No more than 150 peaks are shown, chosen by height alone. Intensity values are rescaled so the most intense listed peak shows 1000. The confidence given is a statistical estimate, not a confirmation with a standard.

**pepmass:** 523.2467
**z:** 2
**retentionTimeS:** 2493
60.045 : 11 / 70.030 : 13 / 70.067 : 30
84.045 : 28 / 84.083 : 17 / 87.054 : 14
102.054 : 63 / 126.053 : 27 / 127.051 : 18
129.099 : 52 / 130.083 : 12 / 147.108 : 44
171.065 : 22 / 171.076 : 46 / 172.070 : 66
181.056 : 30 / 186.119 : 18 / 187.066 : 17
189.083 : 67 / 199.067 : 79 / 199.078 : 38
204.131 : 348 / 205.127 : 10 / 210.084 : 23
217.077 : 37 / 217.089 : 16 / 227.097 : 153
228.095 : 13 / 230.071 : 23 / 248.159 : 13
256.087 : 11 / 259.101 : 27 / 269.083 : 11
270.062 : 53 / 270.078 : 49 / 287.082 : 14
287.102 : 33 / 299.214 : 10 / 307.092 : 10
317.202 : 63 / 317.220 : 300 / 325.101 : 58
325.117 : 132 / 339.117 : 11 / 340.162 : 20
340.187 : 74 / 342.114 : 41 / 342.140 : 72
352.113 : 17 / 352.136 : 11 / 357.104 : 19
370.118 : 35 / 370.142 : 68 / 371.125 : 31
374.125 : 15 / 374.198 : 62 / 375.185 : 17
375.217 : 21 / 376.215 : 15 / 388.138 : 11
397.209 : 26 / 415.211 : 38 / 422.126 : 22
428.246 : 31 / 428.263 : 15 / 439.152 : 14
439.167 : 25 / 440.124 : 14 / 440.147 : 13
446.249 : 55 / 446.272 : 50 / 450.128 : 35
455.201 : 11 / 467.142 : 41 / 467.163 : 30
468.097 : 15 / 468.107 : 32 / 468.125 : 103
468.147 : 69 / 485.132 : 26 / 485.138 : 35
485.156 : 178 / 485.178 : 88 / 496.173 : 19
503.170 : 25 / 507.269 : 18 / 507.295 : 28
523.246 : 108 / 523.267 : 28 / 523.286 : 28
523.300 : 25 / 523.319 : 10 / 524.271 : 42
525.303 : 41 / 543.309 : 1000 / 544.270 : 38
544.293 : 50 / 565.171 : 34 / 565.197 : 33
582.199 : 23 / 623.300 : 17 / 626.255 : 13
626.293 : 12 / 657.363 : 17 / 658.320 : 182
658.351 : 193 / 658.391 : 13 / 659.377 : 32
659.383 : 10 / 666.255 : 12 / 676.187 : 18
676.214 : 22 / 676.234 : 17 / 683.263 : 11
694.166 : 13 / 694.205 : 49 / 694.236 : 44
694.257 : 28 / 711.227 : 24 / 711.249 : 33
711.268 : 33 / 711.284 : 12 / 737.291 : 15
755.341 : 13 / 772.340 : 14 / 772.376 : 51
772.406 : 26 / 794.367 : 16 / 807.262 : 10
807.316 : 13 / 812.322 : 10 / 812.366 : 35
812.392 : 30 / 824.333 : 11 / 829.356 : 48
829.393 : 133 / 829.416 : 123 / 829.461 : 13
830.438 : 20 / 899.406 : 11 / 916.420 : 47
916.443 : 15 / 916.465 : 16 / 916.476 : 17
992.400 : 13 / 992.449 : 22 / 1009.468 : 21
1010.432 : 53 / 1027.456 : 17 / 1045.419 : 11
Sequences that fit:
1) ESGNDPELGK - very high
Mods: none | Chemical formula: C42H68N12O19 | Monoisotopic mass: 1044.4724 Da | Precursor error: +6.2 ppm | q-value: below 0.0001 | Neutral mass: 1044.479 Da | Stretches of unproven order: none
Fragment ions: 147.11 -> y1 | 204.13 -> y2 | 317.22 -> y3 | 446.27 -> y4 | 543.31 -> y5 | 658.35 -> y6 | 772.38 -> y7 | 829.42 -> y8 | 415.21 -> y8^2 | 916.42 -> y9 | 217.08 -> b2 | 388.14 -> b4 | 503.17 -> b5 | 129.10 -> y1-H2O | 130.08 -> y1-NH3 | 186.12 -> y2-H2O | 428.25 -> y4-H2O | 525.30 -> y5-H2O | 755.34 -> y7-NH3 | 812.37 -> y8-NH3 | 899.41 -> y9-NH3 | 199.07 -> b2-H2O | 256.09 -> b3-H2O | 370.14 -> b4-H2O | 485.16 -> b5-H2O | 582.20 -> b6-H2O | 711.25 -> b7-H2O | 824.33 -> b8-H2O | 102.05 -> a1 | 189.08 -> a2 | 523.25 -> precursor^2 | 172.07 -> internal GN | 227.10 -> internal PE | 230.07 -> internal ND | 259.10 -> internal SGN | 287.10 -> internal GND | 340.19 -> internal PEL | 374.13 -> internal SGND | 397.21 -> internal PELG | 60.05 -> imm. S | 70.07 -> imm. P | 84.05 -> imm. E-H2O | 84.08 -> imm. K-NH3 | 87.05 -> imm. N

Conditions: Conditions of this sample: organism: Lactobacillus reuteri; strain: ATCC 23272; material: cell pellet; time: 60 h growth; medium: MRS broth, anaerobic. Digest: trypsin. Which instrument? TripleTOF 5600.